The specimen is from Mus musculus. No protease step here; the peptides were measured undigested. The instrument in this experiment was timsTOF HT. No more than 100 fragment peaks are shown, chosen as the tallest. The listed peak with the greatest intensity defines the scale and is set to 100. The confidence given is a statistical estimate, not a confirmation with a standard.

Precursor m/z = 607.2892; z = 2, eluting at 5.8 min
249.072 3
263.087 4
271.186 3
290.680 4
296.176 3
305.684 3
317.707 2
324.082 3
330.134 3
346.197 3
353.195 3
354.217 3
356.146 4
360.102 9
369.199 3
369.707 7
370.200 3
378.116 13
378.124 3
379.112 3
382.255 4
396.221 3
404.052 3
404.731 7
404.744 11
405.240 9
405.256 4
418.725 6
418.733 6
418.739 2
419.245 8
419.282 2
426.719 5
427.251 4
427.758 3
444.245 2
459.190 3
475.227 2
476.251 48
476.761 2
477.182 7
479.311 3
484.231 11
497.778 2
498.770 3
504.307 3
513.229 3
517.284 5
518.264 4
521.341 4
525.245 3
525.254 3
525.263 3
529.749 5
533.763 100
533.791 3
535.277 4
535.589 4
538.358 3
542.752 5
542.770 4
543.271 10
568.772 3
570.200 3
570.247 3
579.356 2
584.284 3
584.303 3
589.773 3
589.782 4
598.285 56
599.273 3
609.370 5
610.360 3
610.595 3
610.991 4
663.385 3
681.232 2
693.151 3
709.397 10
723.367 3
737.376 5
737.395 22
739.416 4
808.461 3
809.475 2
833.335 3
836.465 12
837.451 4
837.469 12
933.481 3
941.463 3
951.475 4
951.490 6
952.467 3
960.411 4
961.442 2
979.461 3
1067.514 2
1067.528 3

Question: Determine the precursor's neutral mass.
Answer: (m/z − 1.00728) × 2 = 1212.564 Da.

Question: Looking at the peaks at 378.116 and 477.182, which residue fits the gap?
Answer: The gap comes to 99.066. The residue that fits is valine (V), residue mass 99.068.

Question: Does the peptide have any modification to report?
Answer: No modifications to list.

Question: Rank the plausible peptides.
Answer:
1. PRKPEEVDDE (prob. 0.99)

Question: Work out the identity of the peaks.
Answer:
263.087  y2
378.116  y3
477.182  y4
960.411  y8
382.255  b3
479.311  b4
737.395  b6
369.199  b6++
836.465  b7
418.733  b7++
951.490  b8
476.251  b8++
533.763  b9++
360.102  y3-H2O
933.481  b8-H2O
525.245  b9-NH3++
709.397  a6
598.285  precursor-H2O++
356.146  internal-PEE
837.469  b7 iso1

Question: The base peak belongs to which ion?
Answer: Peak at m/z 533.763, assigned b9++: the first 9 residues (PRKPEEVDD), charge 2+.

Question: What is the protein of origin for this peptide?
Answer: Ornithine transcarbamylase, mitochondrial (Otc, P11725), residues 305 to 314.